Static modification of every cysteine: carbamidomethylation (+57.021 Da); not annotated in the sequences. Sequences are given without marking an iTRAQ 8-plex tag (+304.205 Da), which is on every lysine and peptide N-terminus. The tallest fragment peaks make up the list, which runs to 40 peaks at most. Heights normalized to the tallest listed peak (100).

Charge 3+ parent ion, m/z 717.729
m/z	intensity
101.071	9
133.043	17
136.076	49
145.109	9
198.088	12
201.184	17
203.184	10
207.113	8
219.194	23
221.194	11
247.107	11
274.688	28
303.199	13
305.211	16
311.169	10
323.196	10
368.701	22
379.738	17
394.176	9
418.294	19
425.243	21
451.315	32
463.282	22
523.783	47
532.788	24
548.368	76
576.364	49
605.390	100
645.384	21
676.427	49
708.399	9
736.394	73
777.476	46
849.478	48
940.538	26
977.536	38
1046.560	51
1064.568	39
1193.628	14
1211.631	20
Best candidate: SALCLQSFYTAGPK (firm)
PTMs: only the fixed ones
Monoisotopic mass: 2150.1655 Da
Explained intensity: 73%
Bonds covered: 12 of 13
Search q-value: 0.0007
Protein: Obg-like ATPase homolog (PHATRDRAFT_23371, B7GBB5)
Observed mass: 2150.165 Da
Order not shown by the fragments: S1-A2
Peak labels:
imm(Q): 101.07
imm(C(cam)): 133.04
imm(Y): 136.08
y2++: 274.69
y3++: 303.20
tag ion: 305.21
y1: 451.32
b2: 463.28
y2: 548.37
b3: 576.36
y3: 605.39
y4: 676.43
y10++: 708.40
b4: 736.39
y5: 777.48
b5: 849.48
y6: 940.54
b6: 977.54
b7-H2O: 1046.56
b7: 1064.57
b8-H2O: 1193.63
b8: 1211.63

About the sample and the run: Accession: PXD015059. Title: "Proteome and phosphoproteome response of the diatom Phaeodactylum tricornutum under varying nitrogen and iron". The sample analysed here came from Phaeodactylum tricornutum. The diatom Phaeodactylum tricornutum was grown under varying iron levels over a diel cycle, or under short-term nitrogen changes with different nitrogen sources. The proteome and phosphoproteome were profiled with iTRAQ labelling to find phosphorylation changes tied to nutrient status. Sample conditions: material: cells. The proteins had been digested by trypsin. The mass spectrometer used for acquisition was LTQ Orbitrap Velos.